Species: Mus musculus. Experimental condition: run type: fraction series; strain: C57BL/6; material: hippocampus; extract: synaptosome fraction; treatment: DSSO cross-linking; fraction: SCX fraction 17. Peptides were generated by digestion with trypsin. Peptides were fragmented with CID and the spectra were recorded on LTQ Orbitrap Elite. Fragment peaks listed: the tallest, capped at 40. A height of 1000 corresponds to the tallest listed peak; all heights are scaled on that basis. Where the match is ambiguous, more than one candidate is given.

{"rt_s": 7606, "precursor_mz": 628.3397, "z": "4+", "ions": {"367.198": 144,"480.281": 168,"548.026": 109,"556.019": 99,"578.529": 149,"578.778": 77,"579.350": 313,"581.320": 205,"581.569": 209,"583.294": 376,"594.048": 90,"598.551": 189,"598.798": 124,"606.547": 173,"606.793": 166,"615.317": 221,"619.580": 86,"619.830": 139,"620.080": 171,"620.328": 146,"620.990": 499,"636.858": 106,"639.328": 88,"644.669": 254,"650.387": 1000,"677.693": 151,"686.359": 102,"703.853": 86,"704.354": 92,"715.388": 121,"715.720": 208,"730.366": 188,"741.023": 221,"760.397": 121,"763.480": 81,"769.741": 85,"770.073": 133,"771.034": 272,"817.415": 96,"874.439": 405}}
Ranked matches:
* ESTLGRDHPAVAATLNNLAVLYGK | 90%
Modified residues: none
Precursor error: +0.3 ppm
Protein: Kinesin light chain 4 (Klc4, Q9DBS5)
Position in protein: 284-307
Neutral mass: 2509.330 Da
Residues whose order the peaks leave open: E1-T14, G23-K24
Peak labels: 367.198: y3+, 480.281: y4+, 579.350: y5+, 583.294: b17+++, 620.990: b18+++, 644.669: b19+++, 650.387: y6+, 677.693: b20+++, 703.853: b14++, 704.354: b14++ isotope, 715.388: b21+++, 715.720: b21+++ isotope, 760.397: b15++, 769.741: b22+++, 770.073: b22+++ isotope, 817.415: b16++, 874.439: b17++